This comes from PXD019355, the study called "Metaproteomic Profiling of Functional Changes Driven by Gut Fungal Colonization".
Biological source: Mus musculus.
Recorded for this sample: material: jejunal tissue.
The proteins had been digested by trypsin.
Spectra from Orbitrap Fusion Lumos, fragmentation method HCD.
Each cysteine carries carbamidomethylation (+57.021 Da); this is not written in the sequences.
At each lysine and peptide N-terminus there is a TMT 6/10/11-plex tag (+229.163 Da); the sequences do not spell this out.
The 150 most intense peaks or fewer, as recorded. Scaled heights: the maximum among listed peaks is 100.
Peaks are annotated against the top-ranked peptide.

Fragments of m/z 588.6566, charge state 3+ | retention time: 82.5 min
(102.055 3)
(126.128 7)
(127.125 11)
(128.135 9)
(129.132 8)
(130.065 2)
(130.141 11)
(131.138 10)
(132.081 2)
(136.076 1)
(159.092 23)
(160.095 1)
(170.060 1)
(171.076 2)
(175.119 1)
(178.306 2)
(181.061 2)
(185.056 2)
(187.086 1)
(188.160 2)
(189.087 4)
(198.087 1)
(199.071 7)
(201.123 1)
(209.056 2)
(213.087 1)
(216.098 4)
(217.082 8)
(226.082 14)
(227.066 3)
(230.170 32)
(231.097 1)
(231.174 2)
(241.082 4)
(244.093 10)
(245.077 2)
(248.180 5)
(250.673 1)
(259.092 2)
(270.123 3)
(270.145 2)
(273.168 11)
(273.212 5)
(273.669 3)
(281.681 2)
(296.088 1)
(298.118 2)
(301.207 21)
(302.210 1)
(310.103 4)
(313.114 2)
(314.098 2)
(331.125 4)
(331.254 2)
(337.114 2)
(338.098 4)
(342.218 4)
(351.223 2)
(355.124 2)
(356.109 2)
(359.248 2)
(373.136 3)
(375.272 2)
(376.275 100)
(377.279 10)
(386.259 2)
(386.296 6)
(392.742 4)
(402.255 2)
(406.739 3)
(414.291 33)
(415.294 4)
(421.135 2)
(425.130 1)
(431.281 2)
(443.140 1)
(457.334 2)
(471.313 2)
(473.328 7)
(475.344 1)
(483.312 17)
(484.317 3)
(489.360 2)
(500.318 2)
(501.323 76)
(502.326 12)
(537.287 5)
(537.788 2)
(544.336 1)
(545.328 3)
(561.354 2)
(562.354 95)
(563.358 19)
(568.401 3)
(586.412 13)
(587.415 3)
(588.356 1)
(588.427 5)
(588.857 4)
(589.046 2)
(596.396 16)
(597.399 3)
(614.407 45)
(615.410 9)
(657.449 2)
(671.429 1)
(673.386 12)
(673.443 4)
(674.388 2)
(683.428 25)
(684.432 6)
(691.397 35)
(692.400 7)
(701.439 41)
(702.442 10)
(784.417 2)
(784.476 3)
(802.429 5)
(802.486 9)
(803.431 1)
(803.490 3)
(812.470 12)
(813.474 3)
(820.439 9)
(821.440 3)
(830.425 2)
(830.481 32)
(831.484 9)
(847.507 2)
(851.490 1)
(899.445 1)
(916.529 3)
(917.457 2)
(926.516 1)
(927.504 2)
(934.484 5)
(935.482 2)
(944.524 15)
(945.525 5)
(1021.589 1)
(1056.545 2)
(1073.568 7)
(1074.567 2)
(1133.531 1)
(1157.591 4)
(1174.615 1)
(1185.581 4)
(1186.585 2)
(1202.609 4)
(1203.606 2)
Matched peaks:
imm(E): 102.06
reporter ion: 126.13
reporter ion: 127.13
reporter ion: 128.14
reporter ion: 129.13
reporter ion: 130.14
reporter ion: 131.14
imm(W): 159.09
imm(W) isotope: 160.10
SE-CO internal: 189.09
SE-H2O internal: 199.07
IS internal: 201.12
EN-CO internal: 216.10
SE internal: 217.08
EN-H2O internal: 226.08
tag ion: 230.17
EE-CO internal: 231.10
tag ion isotope: 231.17
EE-H2O internal: 241.08
EN internal: 244.09
EE internal: 259.09
y2-NH3++: 273.17
a1: 273.21
y2-NH3++ isotope: 273.67
y2++: 281.68
b1: 301.21
b1 isotope: 302.21
SEN-H2O internal: 313.11
SEN internal: 331.13
ENE-H2O internal: 355.12
y1-NH3: 359.25
ENE internal: 373.14
y1: 376.28
y1 isotope: 377.28
a2: 386.30
b2: 414.29
b2 isotope: 415.29
a3: 473.33
b3-H2O: 483.31
b3-H2O isotope: 484.32
b3: 501.32
b3 isotope: 502.33
y2-NH3: 545.33
y2: 562.35
y2 isotope: 563.36
a4: 586.41
a4 isotope: 587.42
b4-H2O: 596.40
b4-H2O isotope: 597.40
b4: 614.41
b4 isotope: 615.41
y3-H2O: 673.39
a5: 673.44
y3-H2O isotope: 674.39
b5-H2O: 683.43
b5-H2O isotope: 684.43
y3: 691.40
y3 isotope: 692.40
b5: 701.44
b5 isotope: 702.44
y4-H2O: 802.43
a6: 802.49
y4-H2O isotope: 803.43
a6 isotope: 803.49
b6-H2O: 812.47
b6-H2O isotope: 813.47
y4: 820.44
y4 isotope: 821.44
b6: 830.48
b6 isotope: 831.48
a7: 916.53
y5-NH3: 917.46
b7-H2O: 926.52
b7-NH3: 927.50
y5: 934.48
y5 isotope: 935.48
b7: 944.52
b7 isotope: 945.53
b8-NH3: 1056.55
b8: 1073.57
b8 isotope: 1074.57
y7-NH3: 1133.53
a9: 1174.62
b9-NH3: 1185.58
b9-NH3 isotope: 1186.59
b9: 1202.61
b9 isotope: 1203.61
Suggested sequence: AISISENEEWK (confidence 99%)
Precursor mass error: -1.6 ppm
Matched intensity: 88%
Backbone bonds with an ion: 10 of 10
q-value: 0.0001
Taxon: Mus musculus
Observed mass: 1762.948 Da
Stretches of unproven order: none